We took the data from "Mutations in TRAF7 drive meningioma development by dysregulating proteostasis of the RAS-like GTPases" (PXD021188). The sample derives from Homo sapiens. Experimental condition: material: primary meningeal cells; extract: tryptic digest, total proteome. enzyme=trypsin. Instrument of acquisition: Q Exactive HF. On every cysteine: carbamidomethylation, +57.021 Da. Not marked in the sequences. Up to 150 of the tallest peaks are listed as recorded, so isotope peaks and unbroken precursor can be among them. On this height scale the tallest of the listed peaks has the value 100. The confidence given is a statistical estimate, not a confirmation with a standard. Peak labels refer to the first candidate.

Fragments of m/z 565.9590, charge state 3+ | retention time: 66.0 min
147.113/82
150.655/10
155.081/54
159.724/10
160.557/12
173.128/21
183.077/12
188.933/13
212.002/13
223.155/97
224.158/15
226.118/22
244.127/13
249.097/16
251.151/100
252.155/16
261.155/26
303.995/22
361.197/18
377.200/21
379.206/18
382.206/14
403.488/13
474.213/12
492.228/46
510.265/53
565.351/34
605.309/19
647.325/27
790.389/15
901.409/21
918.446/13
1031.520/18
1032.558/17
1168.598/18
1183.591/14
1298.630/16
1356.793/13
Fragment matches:
147.113,y1
377.200,y3
492.228,y4
605.309,y5
790.389,y7
918.446,y8
1031.520,y9
1168.598,y10
474.213,y4-H2O
901.409,y8-NH3
183.077,b2-NH3
382.206,b4-H2O
510.265,b5-H2O
647.325,b6-H2O
379.206,IQH internal
Peptide: QASIQHIQNAIDTEK (99%)
Molecular formula: C71H118N22O26
Bond coverage: 8 of 14
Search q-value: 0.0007
Protein: ATP synthase peripheral stalk subunit b, mitochondrial (ATP5PB, P24539)
Location: 140-154
Species: Homo sapiens